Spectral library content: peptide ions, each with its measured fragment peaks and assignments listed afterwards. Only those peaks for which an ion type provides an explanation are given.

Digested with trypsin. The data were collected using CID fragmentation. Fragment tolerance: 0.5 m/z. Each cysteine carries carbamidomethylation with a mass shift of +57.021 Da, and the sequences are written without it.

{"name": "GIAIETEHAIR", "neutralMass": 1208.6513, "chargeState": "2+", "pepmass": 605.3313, "peak_list": [[242.15, 163, "b3+"], [288.32, 60, "y2+"], [304.19, 48, "y5-H2O++"], [327.36, 62, "a4+"], [359.35, 136, "y3+"], [419.49, 186, "y7-H2O++"], [428.41, 180, "y7++"], [456.34, 61, "a5+"], [479.31, 44, "y4-NH3+"], [511.40, 137, "y9-H2O++"], [520.48, 1000, "y9++"], [625.39, 237, "y5+"], [626.34, 65, "y5+ isotope"], [726.46, 768, "y6+"], [727.50, 222, "y6+ isotope"], [837.46, 165, "y7-H2O+"], [851.51, 81, "b8+"], [855.47, 924, "y7+"], [856.47, 278, "y7+ isotope"], [922.50, 64, "b9+"], [968.57, 213, "y8+"], [969.69, 74, "y8+ isotope"], [1035.54, 82, "b10+"], [1036.57, 52, "b10+ isotope"], [1039.55, 188, "y9+"], [1040.61, 86, "y9+ isotope"]]}
Estimated confidence: very strong, 99%